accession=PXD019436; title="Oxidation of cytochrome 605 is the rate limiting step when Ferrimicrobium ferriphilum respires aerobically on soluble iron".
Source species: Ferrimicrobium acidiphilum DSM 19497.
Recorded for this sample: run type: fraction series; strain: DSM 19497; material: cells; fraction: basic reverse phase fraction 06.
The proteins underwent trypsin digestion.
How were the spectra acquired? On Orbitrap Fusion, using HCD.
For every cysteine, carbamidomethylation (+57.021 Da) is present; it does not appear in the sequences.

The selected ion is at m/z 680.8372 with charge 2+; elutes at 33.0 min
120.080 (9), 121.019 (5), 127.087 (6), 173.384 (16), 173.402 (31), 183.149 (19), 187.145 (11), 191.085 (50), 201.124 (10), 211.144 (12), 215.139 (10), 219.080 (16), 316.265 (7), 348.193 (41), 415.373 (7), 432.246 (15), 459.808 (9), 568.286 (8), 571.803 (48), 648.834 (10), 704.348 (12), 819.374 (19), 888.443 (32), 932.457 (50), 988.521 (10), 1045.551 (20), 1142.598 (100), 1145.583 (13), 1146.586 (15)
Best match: M(ox)APILDEIAEDK
Chance of being right: 90%
Bonds covered: 5 of 11; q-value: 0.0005; Source protein: Thioredoxin (trxA2, A0A0D8FT52); Species: Ferrimicrobium acidiphilum; Precursor neutral mass: 1359.660 Da; Order not fixed by the main ion series: M1-A2, E7-K12
Peaks accounted for: 1142.60 y_10, 191.09 a_2, 932.46 y_8, 571.80 y_10(2+), 1045.55 y_9, 183.15 int PI-28, 819.37 y_7, 219.08 b_2, 704.35 y_6, 211.14 int PI